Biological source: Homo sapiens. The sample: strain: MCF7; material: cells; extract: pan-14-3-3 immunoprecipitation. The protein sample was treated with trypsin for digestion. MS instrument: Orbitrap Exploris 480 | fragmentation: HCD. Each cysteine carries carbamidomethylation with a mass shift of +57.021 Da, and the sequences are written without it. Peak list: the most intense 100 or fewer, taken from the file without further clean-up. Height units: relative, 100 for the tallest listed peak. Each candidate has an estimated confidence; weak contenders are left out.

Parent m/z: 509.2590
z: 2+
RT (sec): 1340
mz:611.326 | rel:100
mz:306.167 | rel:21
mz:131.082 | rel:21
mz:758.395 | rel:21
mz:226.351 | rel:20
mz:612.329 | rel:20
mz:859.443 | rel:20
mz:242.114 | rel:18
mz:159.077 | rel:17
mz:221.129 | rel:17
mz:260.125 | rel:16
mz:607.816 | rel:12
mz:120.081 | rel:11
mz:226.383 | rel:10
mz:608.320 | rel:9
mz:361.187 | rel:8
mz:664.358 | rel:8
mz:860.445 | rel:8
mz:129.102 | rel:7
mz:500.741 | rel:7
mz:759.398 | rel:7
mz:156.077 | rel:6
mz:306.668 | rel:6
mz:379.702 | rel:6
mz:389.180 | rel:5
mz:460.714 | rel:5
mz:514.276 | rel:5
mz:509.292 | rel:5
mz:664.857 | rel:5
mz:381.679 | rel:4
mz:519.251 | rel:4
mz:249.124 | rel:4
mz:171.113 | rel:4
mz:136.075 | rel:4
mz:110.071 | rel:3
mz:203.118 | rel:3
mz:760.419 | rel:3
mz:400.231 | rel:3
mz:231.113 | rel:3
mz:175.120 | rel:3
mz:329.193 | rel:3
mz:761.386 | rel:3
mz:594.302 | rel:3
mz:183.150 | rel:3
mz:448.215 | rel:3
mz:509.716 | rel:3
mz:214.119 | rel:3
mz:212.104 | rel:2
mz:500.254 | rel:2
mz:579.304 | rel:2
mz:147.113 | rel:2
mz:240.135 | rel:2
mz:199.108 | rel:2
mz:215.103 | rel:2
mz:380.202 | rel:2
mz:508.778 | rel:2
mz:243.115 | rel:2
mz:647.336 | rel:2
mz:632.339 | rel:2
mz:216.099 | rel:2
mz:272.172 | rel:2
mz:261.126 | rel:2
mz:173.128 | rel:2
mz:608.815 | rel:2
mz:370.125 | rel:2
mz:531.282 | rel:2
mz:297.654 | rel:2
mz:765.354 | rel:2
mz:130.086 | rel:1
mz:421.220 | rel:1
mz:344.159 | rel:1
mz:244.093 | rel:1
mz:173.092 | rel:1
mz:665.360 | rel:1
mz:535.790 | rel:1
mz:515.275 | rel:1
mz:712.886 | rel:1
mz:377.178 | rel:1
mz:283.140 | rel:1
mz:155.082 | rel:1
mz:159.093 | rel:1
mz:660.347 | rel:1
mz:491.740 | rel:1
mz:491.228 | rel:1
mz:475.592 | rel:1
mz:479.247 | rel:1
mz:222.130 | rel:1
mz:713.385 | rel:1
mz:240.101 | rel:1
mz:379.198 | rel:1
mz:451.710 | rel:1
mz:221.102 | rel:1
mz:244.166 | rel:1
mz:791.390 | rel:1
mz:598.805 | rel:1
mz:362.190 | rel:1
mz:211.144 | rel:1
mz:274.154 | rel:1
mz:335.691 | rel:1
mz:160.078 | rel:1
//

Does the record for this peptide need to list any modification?
No reportable modification.

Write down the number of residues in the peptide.
Its length is 10 residues.

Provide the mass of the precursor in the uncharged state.
(m/z − 1.00728) × 2 = 1016.503 Da.

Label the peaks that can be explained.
[(120.081, "immonium F"), (131.082, "a2"), (155.082, "internal GP"), (159.077, "b2"), (160.078, "b2 isotope"), (173.092, "internal AT"), (175.120, "y1"), (212.104, "internal PN"), (242.114, "b3-18"), (243.115, "b3-18 isotope"), (249.124, "y5-17^2"), (260.125, "b3"), (261.126, "b3 isotope"), (272.172, "y2"), (283.140, "internal PNA"), (297.654, "y6-17^2"), (306.167, "y6^2"), (306.668, "y6^2 isotope"), (329.193, "y3"), (379.702, "y7^2"), (380.202, "y7^2 isotope"), (389.180, "b4-18"), (400.231, "y4"), (421.220, "y8-18^2"), (500.254, "precursor-18^2"), (514.276, "y5"), (515.275, "y5 isotope"), (594.302, "y6-17"), (611.326, "y6"), (612.329, "y6 isotope"), (758.395, "y7"), (759.398, "y7 isotope"), (859.443, "y8"), (860.445, "y8 isotope")]

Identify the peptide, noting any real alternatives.
SATFPNAGPR [99%]

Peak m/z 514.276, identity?
Peak at m/z 514.276, assigned y5: the last 5 residues (NAGPR), charge 1+.

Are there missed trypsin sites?
No site was missed.

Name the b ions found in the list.
b2 and b3.